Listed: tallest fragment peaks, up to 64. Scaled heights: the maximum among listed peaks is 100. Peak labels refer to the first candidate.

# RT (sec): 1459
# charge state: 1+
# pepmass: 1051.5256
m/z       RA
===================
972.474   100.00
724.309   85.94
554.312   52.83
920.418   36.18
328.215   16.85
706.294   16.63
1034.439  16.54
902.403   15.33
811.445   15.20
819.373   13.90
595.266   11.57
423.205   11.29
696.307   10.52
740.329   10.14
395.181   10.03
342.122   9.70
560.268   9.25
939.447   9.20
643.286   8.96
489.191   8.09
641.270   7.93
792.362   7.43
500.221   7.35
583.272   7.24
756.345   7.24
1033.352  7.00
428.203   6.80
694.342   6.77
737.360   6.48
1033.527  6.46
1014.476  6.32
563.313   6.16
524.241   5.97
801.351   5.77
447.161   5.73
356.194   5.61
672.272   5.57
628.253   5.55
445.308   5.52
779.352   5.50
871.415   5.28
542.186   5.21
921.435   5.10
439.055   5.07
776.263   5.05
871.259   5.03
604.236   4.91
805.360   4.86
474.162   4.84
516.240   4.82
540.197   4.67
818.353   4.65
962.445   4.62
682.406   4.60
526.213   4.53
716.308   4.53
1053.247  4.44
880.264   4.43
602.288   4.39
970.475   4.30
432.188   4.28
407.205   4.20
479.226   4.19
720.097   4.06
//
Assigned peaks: 328.22 [y3] | 342.12 [a3] | 554.31 [y5] | 595.27 [b5] | 682.41 [y6] | 696.31 [a6] | 706.29 [b6-H2O] | 724.31 [b6] | 811.45 [y7] | 902.40 [b8-H2O] | 920.42 [b8] | 921.44 [b8 isotope]
Top candidate: [-17.0265]-QEEKPEPVL
Estimated confidence: 0.99
Competing matches: -
Mods: cyclisation to pyroglutamate on the N-terminus
Mass error: -4.8 ppm
Intensity explained: 40%
Bond coverage: 6 of 8
From protein: Ras GTPase-activating protein-binding protein 1 (G3BP1, Q13283)
Position in protein: 211-219
Organism: Homo sapiens
Stretches of unproven order: Q1-E2, P7-V8

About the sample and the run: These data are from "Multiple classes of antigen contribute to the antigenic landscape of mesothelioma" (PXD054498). The sample comes from Homo sapiens. Conditions of this sample: material: pleural effusion cells; clinical group: epithelioid malignant pleural mesothelioma; extract: HLA class I peptides (W6/32 immunoprecipitation). Digestion enzyme: none used. Data acquired on Bruker Daltonics timsTOF series.